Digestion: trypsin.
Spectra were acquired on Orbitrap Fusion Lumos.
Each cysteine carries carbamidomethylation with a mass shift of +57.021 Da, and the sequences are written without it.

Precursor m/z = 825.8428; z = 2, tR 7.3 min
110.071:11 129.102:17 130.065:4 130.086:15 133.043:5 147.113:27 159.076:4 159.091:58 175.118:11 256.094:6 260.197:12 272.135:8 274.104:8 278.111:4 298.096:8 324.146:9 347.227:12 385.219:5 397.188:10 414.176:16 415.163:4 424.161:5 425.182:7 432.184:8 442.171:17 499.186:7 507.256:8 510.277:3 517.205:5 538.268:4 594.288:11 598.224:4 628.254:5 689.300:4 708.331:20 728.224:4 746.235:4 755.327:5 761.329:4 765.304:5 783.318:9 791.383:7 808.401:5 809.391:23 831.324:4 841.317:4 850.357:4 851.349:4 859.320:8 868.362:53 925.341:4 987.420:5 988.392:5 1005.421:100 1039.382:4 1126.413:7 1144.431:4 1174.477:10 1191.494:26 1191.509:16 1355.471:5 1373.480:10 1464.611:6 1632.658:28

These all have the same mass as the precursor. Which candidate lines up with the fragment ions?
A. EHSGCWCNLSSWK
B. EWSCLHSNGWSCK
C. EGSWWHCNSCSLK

C
Matched b and y ions: 4 for A, 2 for B and 15 for C.

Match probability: 99%
What each peak is: 110.071 imm H, 129.102 y1-H2O, 130.086 y1-NH3, 133.043 imm C(cam), 147.113 y1, 159.076 a2, 159.091 imm W, 256.094 b3-H2O, 260.197 y2, 274.104 b3, 298.096 HC internal, 324.146 WH internal, 347.227 y3, 442.171 b4-H2O, 507.256 y4, 594.288 y5, 628.254 b5-H2O, 689.300 y10++, 708.331 y6, 755.327 a6, 761.329 y12++, 765.304 b6-H2O, 783.318 b6, 850.357 y7-H2O, 851.349 y7-NH3, 868.362 y7, 925.341 b7-H2O, 987.420 y8-H2O, 988.392 y8-NH3, 1005.421 y8, 1039.382 b8-H2O, 1126.413 b9-H2O, 1144.431 b9, 1174.477 y9-NH3, 1191.509 y9, 1373.480 b11-H2O, 1464.611 y11